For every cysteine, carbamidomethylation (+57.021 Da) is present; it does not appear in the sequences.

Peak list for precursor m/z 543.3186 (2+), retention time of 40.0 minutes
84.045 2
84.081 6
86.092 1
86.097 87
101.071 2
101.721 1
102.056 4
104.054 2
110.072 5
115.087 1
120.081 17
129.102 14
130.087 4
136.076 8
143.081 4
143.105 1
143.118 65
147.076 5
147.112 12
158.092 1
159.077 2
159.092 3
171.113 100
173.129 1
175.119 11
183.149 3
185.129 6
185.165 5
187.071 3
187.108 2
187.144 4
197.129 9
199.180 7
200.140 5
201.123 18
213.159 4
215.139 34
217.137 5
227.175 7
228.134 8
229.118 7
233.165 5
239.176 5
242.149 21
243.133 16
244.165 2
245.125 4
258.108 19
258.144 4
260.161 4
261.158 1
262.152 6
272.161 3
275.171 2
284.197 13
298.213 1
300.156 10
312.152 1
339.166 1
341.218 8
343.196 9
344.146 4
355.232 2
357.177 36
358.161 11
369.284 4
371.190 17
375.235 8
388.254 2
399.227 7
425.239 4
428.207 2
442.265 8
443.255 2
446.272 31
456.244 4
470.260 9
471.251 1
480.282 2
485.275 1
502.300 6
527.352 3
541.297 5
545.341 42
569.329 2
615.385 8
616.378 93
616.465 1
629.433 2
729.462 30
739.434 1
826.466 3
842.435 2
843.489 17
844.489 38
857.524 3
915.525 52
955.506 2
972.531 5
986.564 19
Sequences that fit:
1. VAADIAVALSR | 99%
Modifications: none | Formula: C47H84N14O15 | Error: -1.3 ppm | Intensity explained: 70% | Backbone bonds with an ion: 10 of 10 | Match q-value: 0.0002 | Protein: Carbohydrate kinase PfkB domain-containing protein (PSYICH_LOCUS3606, A0A9P0G933) | Position in protein: 321-331 | Taxon: Psylliodes chrysocephalus | Precursor neutral mass: 1084.623 Da
Matched peaks:
- 86.097: immonium L/I
- 115.087: int AA-CO
- 143.081: int AA
- 143.118: a2
- 158.092: y1-NH3
- 159.077: int AD-CO
- 171.113: b2
- 173.129: int LS-CO
- 175.119: y1
- 185.129: int IA
- 187.071: int AD
- 201.123: int LS
- 229.118: int DI
- 242.149: b3
- 245.125: y2-NH3
- 258.108: int AAD
- 262.152: y2
- 272.161: int ALS
- 284.197: int IAV
- 300.156: int ADI
- 339.166: b4-H2O
- 355.232: int IAVA
- 357.177: b4
- 371.190: int AADI
- 375.235: y3
- 399.227: int DIAV
- 442.265: a5
- 446.272: y4
- 470.260: b5
- 485.275: y10-NH3++
- 541.297: b6
- 545.341: y5
- 616.378: y6
- 729.462: y7
- 844.489: y8
- 915.525: y9
- 986.564: y10

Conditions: The sample originates from Psylliodes chrysocephalus. Recorded for this sample: material: whole body, adult females (pool of 4). Digestion was done with trypsin. MS instrument: Q Exactive | fragmentation: HCD.